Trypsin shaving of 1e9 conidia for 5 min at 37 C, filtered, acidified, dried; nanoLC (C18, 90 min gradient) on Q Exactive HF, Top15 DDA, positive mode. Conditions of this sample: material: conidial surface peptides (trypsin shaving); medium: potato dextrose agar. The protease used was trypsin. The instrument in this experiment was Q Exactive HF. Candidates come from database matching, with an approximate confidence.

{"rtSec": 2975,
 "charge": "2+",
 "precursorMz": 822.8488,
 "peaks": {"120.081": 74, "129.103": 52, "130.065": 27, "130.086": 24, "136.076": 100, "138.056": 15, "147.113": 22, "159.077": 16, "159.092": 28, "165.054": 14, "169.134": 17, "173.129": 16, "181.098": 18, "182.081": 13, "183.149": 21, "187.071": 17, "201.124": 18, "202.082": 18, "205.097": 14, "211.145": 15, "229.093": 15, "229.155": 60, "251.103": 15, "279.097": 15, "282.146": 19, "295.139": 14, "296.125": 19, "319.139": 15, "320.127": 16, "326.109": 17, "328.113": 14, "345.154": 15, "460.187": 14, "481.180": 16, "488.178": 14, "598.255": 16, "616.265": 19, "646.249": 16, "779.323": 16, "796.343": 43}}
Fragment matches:
- imm F, 120.081
- imm Y, 136.076
- int TG, 159.077
- imm W, 159.092
- y1, 182.081
- int GE, 187.071
- int SN, 202.082
- b2, 205.097
- int GNG, 229.093
- y2-NH3, 279.097
- y2, 296.125
- b3, 319.139
- int TGW, 345.154
- b5-NH3, 488.178
- y6, 598.255
- b7-NH3, 646.249
- y8-NH3, 779.323
- y8, 796.343
Call: FGNGETGWPTTGGSNY - leaning